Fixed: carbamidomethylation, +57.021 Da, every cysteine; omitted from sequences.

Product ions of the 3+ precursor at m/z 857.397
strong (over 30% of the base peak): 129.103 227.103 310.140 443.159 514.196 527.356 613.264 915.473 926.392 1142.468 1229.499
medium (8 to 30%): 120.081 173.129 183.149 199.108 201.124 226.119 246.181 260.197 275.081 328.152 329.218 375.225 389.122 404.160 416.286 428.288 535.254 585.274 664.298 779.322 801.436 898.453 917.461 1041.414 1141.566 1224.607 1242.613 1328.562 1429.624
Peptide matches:
1. KTVVVNCNPETVSTDFDECDKL [99%]
Elemental formula: C107H172N28O41S2 | Explained intensity: 68% | Source protein: Carbamoyl-phosphate synthase [ammonia], mitochondrial (CPS1, P31327) | Location: 1009-1030 | Observed mass: 2569.169 Da
Annotated peaks:
- F immonium, 120.081
- internal TV-CO, 173.129
- internal PE-CO, 199.108
- internal TV, 201.124
- internal PE, 227.103
- y(2)+, 260.197
- internal NC, 275.081
- internal PET-H2O, 310.140
- internal PET, 328.152
- b(3)+, 329.218
- y(3)+, 375.225
- internal NCN, 389.122
- internal CDK, 404.160
- b(4)+, 428.288
- b(5)+, 527.356
- y(4)+, 535.254
- y(5)+, 664.298
- y(6)+, 779.322
- b(7)+, 801.436
- b(8)-NH3+, 898.453
- b(8)+, 915.473
- y(7)+, 926.392
- y(8)+, 1041.414
- b(10)+, 1141.566
- y(9)+, 1142.468
- b(11)-H2O+, 1224.607
- y(10)+, 1229.499
- b(11)+, 1242.613
- y(11)+, 1328.562
- y(12)+, 1429.624

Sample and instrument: The sample derives from Homo sapiens. The sample: material: liver tissue; method: LC-MS/MS, Q Exactive HF. Note that fragmentation was by HCD.